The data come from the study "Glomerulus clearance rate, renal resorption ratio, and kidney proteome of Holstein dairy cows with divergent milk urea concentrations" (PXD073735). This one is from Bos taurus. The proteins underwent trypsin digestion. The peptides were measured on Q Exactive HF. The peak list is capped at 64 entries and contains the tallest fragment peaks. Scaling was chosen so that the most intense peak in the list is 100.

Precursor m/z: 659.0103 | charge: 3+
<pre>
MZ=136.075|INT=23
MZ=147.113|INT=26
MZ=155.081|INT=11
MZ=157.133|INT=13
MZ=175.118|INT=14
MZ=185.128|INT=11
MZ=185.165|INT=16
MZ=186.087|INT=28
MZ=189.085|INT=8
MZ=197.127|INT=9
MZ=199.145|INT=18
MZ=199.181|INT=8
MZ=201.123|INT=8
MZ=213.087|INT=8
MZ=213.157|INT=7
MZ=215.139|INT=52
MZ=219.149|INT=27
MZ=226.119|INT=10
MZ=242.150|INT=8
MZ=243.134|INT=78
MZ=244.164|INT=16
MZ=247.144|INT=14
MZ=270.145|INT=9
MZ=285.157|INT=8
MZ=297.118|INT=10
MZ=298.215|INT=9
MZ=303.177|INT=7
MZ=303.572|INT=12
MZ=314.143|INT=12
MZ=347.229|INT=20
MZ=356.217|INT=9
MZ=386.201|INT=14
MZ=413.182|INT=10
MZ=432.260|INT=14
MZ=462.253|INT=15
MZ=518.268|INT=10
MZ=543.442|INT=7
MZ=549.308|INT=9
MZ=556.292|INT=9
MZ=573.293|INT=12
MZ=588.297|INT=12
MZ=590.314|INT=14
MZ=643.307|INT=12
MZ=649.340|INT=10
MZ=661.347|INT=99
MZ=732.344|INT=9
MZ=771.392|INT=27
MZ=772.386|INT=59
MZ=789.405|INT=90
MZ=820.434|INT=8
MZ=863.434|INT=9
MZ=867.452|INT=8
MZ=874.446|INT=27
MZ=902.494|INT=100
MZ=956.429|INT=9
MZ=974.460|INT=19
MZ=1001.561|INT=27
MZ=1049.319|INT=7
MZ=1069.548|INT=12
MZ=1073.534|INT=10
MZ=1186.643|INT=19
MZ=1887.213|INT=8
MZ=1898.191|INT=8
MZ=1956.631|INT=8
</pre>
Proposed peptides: {"LELSSMQGQVIQAQDSLK": 0.99}
Chemical formula: C83H143N23O30S
Monoisotopic mass: 1974.0092 Da
Matched intensity: 65%
Organism: Bos taurus
Order not shown by the fragments: L1-E2, S4-Q7, G8-Q9, S16-L17
Fragment annotation: y8 at 902.494, y6 at 661.347, y7 at 789.405, b2 at 243.134, y7-NH3 at 772.386, a2 at 215.139, internal-QG at 186.087, y9 at 1001.561, y7-H2O at 771.392, y1 at 147.113, y3 at 347.229, y11 at 1186.643, b9 at 974.460, internal-VI-CO at 185.165, y4 at 462.253, y5 at 590.314, y7-H2O^2 at 386.201, b6-H2O at 643.307, y5-NH3 at 573.293, internal-QGQ at 314.143, y12-NH3^2 at 649.340, b10 at 1073.534, b3 at 356.217, internal-GQV at 285.157, internal-LS at 201.123, internal-IQ at 242.150, internal-VI at 213.157